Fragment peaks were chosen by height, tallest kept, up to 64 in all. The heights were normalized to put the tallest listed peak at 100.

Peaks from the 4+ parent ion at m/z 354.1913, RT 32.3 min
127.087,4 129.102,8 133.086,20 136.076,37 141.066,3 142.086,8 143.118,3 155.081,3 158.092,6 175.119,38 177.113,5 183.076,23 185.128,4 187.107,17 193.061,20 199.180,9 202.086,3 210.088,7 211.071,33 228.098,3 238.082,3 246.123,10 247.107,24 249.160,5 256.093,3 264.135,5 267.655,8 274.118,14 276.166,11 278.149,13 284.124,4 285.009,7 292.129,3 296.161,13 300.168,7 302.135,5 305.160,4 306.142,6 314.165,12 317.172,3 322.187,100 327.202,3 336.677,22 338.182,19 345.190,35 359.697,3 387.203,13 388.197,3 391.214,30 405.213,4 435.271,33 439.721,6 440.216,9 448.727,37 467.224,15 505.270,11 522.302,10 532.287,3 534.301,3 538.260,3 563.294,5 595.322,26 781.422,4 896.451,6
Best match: QYLLDK[+58.0055]KEYR
Reliability: 70%
Neutral mass: 1412.736 Da
Peak annotations: {"immonium Y": 136.076, "y1-17": 158.092, "y1": 175.119, "a2": 264.135, "b2-18": 274.118, "b2": 292.129, "y2": 338.182, "b3-18": 387.203, "y5^2+": 391.214, "b3": 405.213, "y6-18^2+": 439.721, "y6-17^2+": 440.216, "y6^2+": 448.727, "y3": 467.224, "y7^2+": 505.270, "y4": 595.322, "y5": 781.422, "y6": 896.451}

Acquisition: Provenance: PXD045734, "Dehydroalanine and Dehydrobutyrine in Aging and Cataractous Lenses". The sample material stems from Homo sapiens. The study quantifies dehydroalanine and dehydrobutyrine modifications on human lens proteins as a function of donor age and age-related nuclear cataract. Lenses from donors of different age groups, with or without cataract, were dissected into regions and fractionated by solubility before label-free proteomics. Sample conditions: material: lens fiber cells; extract: urea-insoluble fraction; lens region: inner nucleus. Proteolysis: trypsin. How were the spectra acquired? On Q Exactive, using HCD.